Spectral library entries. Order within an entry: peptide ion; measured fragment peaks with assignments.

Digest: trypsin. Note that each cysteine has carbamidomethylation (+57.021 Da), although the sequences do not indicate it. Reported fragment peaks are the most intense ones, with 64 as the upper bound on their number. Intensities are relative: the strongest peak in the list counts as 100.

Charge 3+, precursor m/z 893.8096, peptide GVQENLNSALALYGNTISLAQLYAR
200.104 2 [internal AQ]
228.134 3 [internal VQ]
238.225 2
246.156 4 [y(2)]
257.752 2
258.109 5 [internal QE]
285.155 6 [b(3)]
357.700 2
409.220 7 [y(3)]
448.219 3 [internal LYGN]
522.304 5 [y(4)]
560.415 2
570.324 4
624.300 3 [b(6)-NH3]
641.336 6 [b(6)]
650.358 11 [y(5)]
721.400 35 [y(6)]
779.894 4
834.487 14 [y(7)]
851.423 3
886.469 5
904.496 5 [y(8)-NH3]
921.517 100 [y(8)]
926.471 6
955.969 7
1034.605 36 [y(9)]
1097.561 4 [b(11)]
1135.629 5 [y(10)]
1136.668 3
1249.683 4 [y(11)]
1250.705 7
1289.686 13 [y(12)-NH3]
1306.717 16 [y(12)]
1399.479 3
1469.771 4 [y(13)]
1472.772 3
1585.868 3
2176.912 3
2633.438 3
ID confidence: very strong, 99%

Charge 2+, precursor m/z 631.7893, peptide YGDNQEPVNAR
136.074 5 [immonium Y]
136.086 5
175.123 3 [y(1)]
221.095 3 [b(2)]
226.087 3
230.078 3 [internal DN]
233.088 4
246.156 7 [y(2)]
269.089 4
336.119 8 [b(3)]
343.170 3 [y(3)-NH3]
360.199 11 [y(3)]
382.224 2
398.132 2
405.143 8
406.137 2
415.167 3
422.174 6
433.132 3 [b(4)-NH3]
450.161 8 [b(4)]
459.271 3 [y(4)]
467.184 2
487.183 3 [internal DNQE]
516.173 5
522.260 3
527.170 2
533.205 4
539.302 6 [y(5)-NH3]
544.164 3
556.298 19
556.324 100 [y(5)]
557.347 5
561.185 7 [b(5)-NH3]
561.211 6
578.226 5 [b(5)]
645.213 5
667.345 7 [y(6)-H2O]
672.228 5
685.329 3
685.347 9
685.368 24 [y(6)]
685.401 6
689.260 3 [b(6)-H2O]
690.225 4 [b(6)-NH3]
690.254 6
695.351 3
707.272 7 [b(6)]
796.405 7 [y(7)-NH3]
813.390 3
813.432 15 [y(7)]
893.397 2
910.451 3 [y(8)-NH3]
927.450 3
927.474 3 [y(8)]
928.472 4
1042.498 3 [y(9)]
1042.535 2
1043.479 3
1082.468 6 [y(10)-NH3]
1099.489 7
1099.510 3 [y(10)]
1099.533 6
1245.567 7
1263.629 8
ID confidence: very strong, 99%

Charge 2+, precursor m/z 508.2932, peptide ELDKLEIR
71.359 4
72.081 66
72.886 3
74.060 17
84.044 32 [immonium E-H2O]
84.081 62 [immonium K-NH3]
84.276 4
86.096 100 [immonium L/I]
86.102 4
87.044 5
87.055 36
88.039 21 [immonium D]
91.598 4
92.424 9
101.071 9
101.108 4 [immonium K]
102.055 30 [a(1)]
110.071 17
115.796 3
120.081 4
120.315 4
124.039 6
129.065 6
129.102 67
130.086 27
136.076 32
140.557 4
141.066 33
147.113 37
158.092 8 [y(1)-NH3]
159.077 34
175.118 27 [y(1)]
187.071 24
187.144 16
197.129 28
204.134 4
215.140 59 [a(2)]
219.307 4
225.122 7 [b(2)-H2O]
226.118 18
243.134 5 [b(2)]
244.129 9
260.197 9
261.195 4
288.203 44 [y(2)]
292.128 4
301.115 5
385.159 5
417.247 30 [y(3)]
480.281 23
530.331 48 [y(4)]
581.339 5 [b(5)-H2O]
641.407 5 [y(5)-NH3]
643.344 8
658.421 27 [y(5)]
773.448 22 [y(6)]
816.531 5
828.419 6
936.746 5
ID confidence: very strong, 99%